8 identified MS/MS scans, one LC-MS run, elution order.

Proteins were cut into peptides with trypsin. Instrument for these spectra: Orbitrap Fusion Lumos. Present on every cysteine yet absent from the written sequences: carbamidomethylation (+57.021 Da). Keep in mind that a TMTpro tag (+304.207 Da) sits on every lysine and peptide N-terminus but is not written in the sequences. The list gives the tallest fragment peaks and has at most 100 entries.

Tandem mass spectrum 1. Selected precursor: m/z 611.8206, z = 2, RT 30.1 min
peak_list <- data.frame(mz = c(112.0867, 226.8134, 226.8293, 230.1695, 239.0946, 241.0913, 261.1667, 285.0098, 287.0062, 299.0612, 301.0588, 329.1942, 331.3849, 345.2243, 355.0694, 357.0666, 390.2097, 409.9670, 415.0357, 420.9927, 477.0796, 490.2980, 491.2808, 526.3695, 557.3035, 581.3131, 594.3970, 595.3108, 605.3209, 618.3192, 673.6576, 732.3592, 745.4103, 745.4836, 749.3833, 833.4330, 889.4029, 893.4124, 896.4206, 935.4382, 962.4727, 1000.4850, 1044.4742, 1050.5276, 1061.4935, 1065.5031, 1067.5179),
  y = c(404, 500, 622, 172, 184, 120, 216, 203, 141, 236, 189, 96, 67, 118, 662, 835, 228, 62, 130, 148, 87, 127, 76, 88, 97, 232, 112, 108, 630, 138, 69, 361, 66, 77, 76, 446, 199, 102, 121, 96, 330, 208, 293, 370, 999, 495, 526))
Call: ADNGSEGLR
Assignment confidence: 90%
Also possible: none
Molecular formula: C43[13C]7H84N14[15N]2O19; Precursor error: -0.6 ppm
Ions assigned: 605.3209 = b3; 112.0867 = imm(R-NH3); 732.3592 = y7; 618.3192 = y6; 345.2243 = y3; 935.4382 = b7; 491.2808 = b2

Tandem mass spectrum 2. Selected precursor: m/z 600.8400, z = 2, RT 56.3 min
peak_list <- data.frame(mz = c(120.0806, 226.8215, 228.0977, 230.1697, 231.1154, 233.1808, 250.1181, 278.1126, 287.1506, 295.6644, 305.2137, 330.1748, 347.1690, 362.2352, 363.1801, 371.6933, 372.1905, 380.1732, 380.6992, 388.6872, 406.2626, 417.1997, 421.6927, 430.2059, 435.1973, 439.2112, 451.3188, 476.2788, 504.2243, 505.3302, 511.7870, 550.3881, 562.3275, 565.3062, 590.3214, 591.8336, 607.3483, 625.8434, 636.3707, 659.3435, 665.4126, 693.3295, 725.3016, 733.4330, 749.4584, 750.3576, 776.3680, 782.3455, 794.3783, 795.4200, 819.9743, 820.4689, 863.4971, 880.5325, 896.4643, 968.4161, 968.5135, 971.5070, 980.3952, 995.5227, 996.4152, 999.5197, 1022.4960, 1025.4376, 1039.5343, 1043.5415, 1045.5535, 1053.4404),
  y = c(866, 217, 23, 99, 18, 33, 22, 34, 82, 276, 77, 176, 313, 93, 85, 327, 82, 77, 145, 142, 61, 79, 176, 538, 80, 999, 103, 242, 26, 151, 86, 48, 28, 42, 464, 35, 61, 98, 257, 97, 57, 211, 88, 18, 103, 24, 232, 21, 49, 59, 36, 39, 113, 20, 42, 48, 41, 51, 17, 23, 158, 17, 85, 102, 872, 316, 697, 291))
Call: TVMLNYR
Assignment confidence: 90%
Also possible: none
Molecular formula: C47[13C]7H90N12[15N]2O14S; Precursor error: -0.2 ppm
Ions assigned: 636.3707 = b3; 505.3302 = b2; 863.4971 = b5; 749.4584 = b4; 435.1973 = y3-NH3; 305.2137 = tag ion; 406.2626 = b1; 795.4200 = y6; 565.3062 = y4; 591.8336 = p-H2O 2+

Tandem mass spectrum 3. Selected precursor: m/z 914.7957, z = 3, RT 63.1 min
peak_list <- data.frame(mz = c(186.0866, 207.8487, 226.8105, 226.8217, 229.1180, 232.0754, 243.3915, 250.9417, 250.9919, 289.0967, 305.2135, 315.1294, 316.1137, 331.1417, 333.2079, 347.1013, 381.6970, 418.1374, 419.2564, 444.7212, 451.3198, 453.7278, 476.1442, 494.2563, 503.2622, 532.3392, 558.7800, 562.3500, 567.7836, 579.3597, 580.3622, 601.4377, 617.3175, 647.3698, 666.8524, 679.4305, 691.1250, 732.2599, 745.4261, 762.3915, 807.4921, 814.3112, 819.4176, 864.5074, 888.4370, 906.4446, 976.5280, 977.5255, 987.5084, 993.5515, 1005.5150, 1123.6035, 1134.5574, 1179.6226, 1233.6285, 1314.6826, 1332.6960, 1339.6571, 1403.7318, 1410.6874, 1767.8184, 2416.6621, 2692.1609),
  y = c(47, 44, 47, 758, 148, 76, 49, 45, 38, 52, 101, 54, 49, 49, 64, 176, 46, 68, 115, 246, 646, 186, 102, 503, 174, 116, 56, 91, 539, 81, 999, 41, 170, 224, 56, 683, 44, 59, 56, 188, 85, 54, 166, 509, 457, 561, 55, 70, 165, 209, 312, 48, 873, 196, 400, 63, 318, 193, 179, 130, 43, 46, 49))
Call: NLDDGSVEVVACGEEGQVEK
Assignment confidence: 99%
Also possible: none
Molecular formula: C102[13C]14H190N26[15N]4O43S; Precursor error: -0.8 ppm
Ions assigned: 580.3622 = y2; 1134.5574 = b8; 679.4305 = y3; 451.3198 = y1; 906.4446 = b6; 864.5074 = y5; 888.4370 = b6-H2O; 1233.6285 = b9; 1332.6960 = b10; 1005.5150 = b7; 647.3698 = b3; 993.5515 = y6; 1179.6226 = y8; 1339.6571 = y9; 762.3915 = b4; 1403.7318 = b11; 347.1013 = CGE internal; 819.4176 = b5; 987.5084 = b7-H2O; 229.1180 = LD internal; 1410.6874 = y10; 532.3392 = b2; 419.2564 = b1; 476.1442 = CGEE internal; 305.2135 = tag ion; 562.3500 = y2-H2O; 807.4921 = y4; 232.0754 = AC internal; 977.5255 = a7; 418.1374 = ACGE internal; 1314.6826 = b10-H2O; 976.5280 = y6-NH3; 315.1294 = EGQ internal; 289.0967 = ACG internal; 316.1137 = GEE internal; 331.1417 = VAC internal; 186.0866 = GQ internal

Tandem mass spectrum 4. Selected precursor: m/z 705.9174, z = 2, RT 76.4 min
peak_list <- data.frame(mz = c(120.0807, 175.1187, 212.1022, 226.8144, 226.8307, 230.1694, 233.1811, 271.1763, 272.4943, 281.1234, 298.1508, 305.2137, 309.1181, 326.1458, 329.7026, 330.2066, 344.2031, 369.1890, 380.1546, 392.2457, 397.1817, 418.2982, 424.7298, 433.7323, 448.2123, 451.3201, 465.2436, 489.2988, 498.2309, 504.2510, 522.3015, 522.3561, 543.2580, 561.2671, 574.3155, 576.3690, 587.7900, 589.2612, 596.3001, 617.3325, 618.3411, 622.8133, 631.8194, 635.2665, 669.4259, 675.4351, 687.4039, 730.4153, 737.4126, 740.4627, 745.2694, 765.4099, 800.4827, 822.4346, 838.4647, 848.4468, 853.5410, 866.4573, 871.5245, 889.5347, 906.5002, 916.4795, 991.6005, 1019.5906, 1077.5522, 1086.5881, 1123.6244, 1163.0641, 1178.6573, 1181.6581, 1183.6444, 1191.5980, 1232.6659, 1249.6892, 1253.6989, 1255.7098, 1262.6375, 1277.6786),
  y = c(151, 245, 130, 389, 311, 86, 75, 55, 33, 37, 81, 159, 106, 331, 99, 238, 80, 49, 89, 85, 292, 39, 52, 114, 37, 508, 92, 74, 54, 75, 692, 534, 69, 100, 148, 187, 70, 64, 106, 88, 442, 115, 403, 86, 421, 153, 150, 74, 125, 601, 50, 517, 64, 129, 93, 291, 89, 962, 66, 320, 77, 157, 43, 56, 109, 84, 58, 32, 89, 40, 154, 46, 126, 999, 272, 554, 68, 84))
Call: SLAVVDYALR
Assignment confidence: 90%
Also possible: none
Molecular formula: C58[13C]7H108N14[15N]2O18; Precursor error: -0.0 ppm
Ions assigned: 522.3015 = y4; 889.5347 = b6; 175.1187 = y1; 576.3690 = b3; 305.2137 = tag ion; 675.4351 = b4; 392.2457 = b1; 906.5002 = y8; 871.5245 = b6-H2O; 1123.6244 = b8; 1019.5906 = y9; 271.1763 = y2-NH3

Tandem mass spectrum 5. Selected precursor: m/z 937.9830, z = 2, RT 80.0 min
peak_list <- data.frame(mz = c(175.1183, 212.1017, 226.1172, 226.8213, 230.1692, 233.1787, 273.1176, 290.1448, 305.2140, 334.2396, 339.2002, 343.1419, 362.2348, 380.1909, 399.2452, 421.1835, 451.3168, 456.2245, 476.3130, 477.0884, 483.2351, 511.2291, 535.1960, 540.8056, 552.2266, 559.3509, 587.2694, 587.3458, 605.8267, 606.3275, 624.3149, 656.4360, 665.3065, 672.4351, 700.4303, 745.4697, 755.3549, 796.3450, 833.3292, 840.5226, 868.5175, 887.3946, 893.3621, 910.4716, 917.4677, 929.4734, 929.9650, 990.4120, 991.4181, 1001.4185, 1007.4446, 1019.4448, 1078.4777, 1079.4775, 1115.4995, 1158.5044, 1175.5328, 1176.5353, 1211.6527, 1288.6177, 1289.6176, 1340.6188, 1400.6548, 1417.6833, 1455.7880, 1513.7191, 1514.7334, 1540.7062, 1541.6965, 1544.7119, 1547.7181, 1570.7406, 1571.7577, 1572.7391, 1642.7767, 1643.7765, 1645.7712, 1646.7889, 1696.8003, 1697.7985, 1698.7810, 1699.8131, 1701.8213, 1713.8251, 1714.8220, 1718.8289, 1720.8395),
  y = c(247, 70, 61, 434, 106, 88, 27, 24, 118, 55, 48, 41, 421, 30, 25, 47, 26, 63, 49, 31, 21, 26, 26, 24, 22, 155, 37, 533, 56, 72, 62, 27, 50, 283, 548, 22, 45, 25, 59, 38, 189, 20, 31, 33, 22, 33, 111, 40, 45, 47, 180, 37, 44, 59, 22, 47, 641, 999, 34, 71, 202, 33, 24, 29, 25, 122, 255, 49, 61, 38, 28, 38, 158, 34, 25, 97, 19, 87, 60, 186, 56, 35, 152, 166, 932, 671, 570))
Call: GPQLPAPNMLMMDR
Assignment confidence: 99%
Also possible: none
Molecular formula: C74[13C]7H136N20[15N]2O22S3; Precursor error: -1.2 ppm
Ions assigned: 1175.5328 = y10; 700.4303 = b4; 587.3458 = b3; 362.2348 = b1; 672.4351 = a4; 175.1183 = y1; 868.5175 = b6; 1007.4446 = y8; 559.3509 = a3; 1513.7191 = y13; 305.2140 = tag ion; 1288.6177 = y11; 456.2245 = PNML internal; 624.3149 = PAPNML internal; 334.2396 = a1; 665.3065 = y5; 339.2002 = PQL internal; 1158.5044 = y10-NH3; 421.1835 = y3; 991.4181 = y8-NH3 13C; 1078.4777 = y9; 343.1419 = PNM internal; 990.4120 = y8-NH3; 840.5226 = a6; 587.2694 = PNMLM internal; 929.4734 = p-NH3 2+; 893.3621 = y7-NH3; 380.1909 = PAPN internal; 273.1176 = y2-NH3; 511.2291 = PAPNM internal; 535.1960 = y4-NH3; 796.3450 = y6; 290.1448 = y2; 552.2266 = y4

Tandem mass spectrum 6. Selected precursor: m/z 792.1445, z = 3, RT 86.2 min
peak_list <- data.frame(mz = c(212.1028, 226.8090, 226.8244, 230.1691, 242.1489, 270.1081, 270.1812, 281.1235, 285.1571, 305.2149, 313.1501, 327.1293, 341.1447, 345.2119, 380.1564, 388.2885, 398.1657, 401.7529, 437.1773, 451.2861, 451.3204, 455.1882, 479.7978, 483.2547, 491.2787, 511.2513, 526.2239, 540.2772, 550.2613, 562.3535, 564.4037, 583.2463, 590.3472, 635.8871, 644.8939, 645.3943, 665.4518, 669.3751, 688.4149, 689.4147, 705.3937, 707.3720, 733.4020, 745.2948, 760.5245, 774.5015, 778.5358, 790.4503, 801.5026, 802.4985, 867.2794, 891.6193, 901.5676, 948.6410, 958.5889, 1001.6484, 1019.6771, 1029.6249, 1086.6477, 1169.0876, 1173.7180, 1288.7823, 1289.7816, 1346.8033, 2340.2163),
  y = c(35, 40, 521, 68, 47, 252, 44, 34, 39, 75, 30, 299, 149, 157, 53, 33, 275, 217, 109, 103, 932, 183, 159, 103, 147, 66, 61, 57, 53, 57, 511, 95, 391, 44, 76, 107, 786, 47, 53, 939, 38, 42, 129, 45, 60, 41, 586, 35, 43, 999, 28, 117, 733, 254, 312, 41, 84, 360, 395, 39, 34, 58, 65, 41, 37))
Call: GEVVLVGAGPGDAGLLTLK
Assignment confidence: 99%
Also possible: none
Molecular formula: C95[13C]14H186N22[15N]4O31; Precursor error: -0.5 ppm
Ions assigned: 802.4985 = b5; 689.4147 = b4; 451.3204 = y1; 665.4518 = y3; 901.5676 = b6; 778.5358 = y4; 564.4037 = y2; 1086.6477 = b9; 590.3472 = b3; 1029.6249 = b8; 958.5889 = b7; 327.1293 = GPGD internal; 398.1657 = PGDAG internal; 948.6410 = y6; 270.1081 = PGD internal; 341.1447 = PGDA internal; 491.2787 = b2; 891.6193 = y5; 645.3943 = y10 2+ 13C; 1019.6771 = y7; 644.8939 = y10 2+; 305.2149 = tag ion; 511.2513 = PGDAGL internal; 1289.7816 = y10 13C; 760.5245 = y4-H2O; 1288.7823 = y10; 562.3535 = a3; 242.1489 = AGL internal; 635.8871 = y10-H2O 2+; 270.1812 = LVG internal; 774.5015 = a5; 285.1571 = VGAG internal; 212.1028 = GPG internal; 1173.7180 = y9-H2O

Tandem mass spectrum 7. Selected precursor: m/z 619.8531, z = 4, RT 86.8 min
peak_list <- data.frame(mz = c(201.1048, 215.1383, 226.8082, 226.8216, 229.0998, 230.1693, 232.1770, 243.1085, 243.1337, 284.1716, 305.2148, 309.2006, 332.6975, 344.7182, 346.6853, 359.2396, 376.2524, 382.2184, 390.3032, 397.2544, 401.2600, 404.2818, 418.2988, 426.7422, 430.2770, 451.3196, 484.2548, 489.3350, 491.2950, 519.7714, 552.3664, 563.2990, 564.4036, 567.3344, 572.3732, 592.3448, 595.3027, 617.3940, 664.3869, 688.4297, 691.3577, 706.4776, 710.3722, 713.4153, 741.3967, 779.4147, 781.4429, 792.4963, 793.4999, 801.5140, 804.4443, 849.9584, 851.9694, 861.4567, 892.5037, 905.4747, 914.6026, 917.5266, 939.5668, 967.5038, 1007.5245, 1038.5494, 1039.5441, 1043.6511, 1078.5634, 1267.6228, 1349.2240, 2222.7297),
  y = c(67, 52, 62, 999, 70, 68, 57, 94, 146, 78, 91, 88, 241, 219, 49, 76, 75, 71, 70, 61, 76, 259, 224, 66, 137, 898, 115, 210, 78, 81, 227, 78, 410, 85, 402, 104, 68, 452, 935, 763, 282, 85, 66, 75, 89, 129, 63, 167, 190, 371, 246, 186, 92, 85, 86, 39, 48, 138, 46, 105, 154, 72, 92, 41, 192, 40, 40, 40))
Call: IAQAIIELNQADLDPHALAR
Assignment confidence: 99%
Also possible: none
Molecular formula: C103[13C]7H183N29[15N]2O33; Precursor error: +2.5 ppm
Ions assigned: 664.3869 = y6; 688.4297 = b4; 617.3940 = b3; 801.5140 = b5; 332.6975 = y6 2+; 418.2988 = b1; 489.3350 = b2; 1078.5634 = y10; 1007.5245 = y9; 430.2770 = y4; 779.4147 = y7; 305.2148 = tag ion; 892.5037 = y8; 567.3344 = y5; 284.1716 = y5 2+; 359.2396 = y3; 390.3032 = a1; 595.3027 = y11-NH3 2+; 914.6026 = b6

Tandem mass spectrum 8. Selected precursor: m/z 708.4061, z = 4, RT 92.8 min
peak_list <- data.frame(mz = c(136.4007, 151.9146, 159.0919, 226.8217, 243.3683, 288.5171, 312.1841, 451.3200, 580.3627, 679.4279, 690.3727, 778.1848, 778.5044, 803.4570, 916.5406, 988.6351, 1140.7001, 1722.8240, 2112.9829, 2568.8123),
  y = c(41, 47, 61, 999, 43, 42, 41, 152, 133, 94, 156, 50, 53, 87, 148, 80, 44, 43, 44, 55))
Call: AAQDIIWQESPWIPLVVEK
Assignment confidence: 90%
Also possible: none
Molecular formula: C121[13C]14H210N26[15N]4O35; Precursor error: +1.0 ppm
Ions assigned: 690.3727 = b4; 451.3200 = y1; 916.5406 = b6; 580.3627 = y2; 679.4279 = y3; 803.4570 = b5; 988.6351 = y6; 159.0919 = imm(W); 778.5044 = y4